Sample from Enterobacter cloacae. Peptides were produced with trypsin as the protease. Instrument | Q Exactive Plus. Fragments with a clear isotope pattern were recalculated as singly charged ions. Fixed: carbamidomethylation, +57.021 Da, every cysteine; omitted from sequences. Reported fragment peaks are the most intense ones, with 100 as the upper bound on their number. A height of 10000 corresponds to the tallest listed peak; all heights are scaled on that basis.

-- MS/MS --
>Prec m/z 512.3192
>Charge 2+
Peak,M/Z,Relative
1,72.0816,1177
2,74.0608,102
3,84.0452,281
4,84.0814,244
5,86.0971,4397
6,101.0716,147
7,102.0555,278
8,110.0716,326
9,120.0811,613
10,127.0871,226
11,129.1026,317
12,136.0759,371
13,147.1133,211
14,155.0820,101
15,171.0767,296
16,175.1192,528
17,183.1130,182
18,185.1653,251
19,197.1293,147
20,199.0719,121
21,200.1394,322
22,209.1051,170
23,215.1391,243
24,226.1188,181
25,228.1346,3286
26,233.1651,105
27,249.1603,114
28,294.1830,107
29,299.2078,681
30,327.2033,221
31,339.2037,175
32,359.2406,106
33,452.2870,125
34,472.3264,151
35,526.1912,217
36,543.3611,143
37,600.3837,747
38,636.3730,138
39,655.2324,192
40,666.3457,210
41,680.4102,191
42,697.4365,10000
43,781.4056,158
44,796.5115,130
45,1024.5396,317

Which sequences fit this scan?
* GGLVPGALLAR: 0.99

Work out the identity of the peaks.
72.0816 = immonium V | 86.0971 = immonium L/I | 127.0871 = internal PG-CO | 155.0820 = internal PG | 175.1192 = y1 | 197.1293 = internal VP | 200.1394 = a3 | 226.1188 = internal PGA | 228.1346 = b3 | 299.2078 = a4 | 327.2033 = b4 | 339.2037 = internal PGAL | 359.2406 = y3 | 452.2870 = internal PGALL | 472.3264 = y4 | 543.3611 = y5 | 600.3837 = y6 | 680.4102 = y7-NH3 | 697.4365 = y7 | 796.5115 = y8

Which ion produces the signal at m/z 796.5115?
The signal at m/z 796.5115 corresponds to y8, namely the last 8 residues (VPGALLAR), charge 1+.

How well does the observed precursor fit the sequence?
m/z (calc) = 512.3191; error = +0.2 ppm.

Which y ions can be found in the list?
y1, y3, y4, y5, y6, y7 and y8.

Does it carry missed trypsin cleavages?
No missed cleavages.